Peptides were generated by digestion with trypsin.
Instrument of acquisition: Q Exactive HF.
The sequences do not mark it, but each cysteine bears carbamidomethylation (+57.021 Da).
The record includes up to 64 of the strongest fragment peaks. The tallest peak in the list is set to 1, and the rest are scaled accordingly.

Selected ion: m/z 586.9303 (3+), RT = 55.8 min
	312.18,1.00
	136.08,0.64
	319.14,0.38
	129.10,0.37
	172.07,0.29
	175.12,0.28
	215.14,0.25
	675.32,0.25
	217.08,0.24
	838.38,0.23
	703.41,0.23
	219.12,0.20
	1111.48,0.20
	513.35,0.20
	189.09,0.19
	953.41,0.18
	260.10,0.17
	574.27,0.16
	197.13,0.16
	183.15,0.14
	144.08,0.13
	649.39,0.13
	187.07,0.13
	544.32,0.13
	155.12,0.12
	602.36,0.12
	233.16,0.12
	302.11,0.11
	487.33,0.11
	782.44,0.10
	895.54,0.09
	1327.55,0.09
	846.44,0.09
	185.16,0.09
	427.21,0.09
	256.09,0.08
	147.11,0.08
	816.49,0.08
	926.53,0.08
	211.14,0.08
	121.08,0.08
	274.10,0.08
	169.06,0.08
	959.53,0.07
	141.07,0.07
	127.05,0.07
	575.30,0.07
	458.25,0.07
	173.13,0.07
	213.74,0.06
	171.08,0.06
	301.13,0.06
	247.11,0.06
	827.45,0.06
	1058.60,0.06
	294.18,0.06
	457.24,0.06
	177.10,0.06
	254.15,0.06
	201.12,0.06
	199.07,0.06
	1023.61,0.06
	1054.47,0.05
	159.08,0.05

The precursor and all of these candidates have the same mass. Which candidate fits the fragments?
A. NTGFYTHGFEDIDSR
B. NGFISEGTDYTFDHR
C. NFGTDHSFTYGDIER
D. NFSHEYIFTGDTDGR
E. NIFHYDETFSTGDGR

NGFISEGTDYTFDHR (B). Per candidate, the matched b and y ions number 1 for A, 12 for B, 3 for C, 1 for D and 2 for E.

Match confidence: very high
What each peak is: 136.08: imm. Y | 141.07: internal GT-H2O | 144.08: a2 | 159.08: internal GT | 169.06: internal EG-H2O | 172.07: b2 | 173.13: internal IS-CO | 175.12: y1 | 187.07: internal EG | 189.09: internal SE-CO | 199.07: internal SE-H2O | 201.12: internal IS | 217.08: internal SE | 256.09: internal SEG-H2O | 274.10: internal SEG | 301.13: b3-H2O | 302.11: b3-NH3 | 312.18: y2 | 319.14: b3 | 427.21: y3 | 574.27: y4 | 675.32: y5 | 838.38: y6 | 953.41: y7 | 1054.47: y8 | 1111.48: y9 | 1327.55: y11
Probable co-eluting peptide: ELSEKLNQLTDAIRK, charge 3, m/z 586.66; its peaks: 147.11: y1 | 487.33: y4 | 602.36: y5 | 703.41: y6 | 816.49: y7 | 1058.60: y9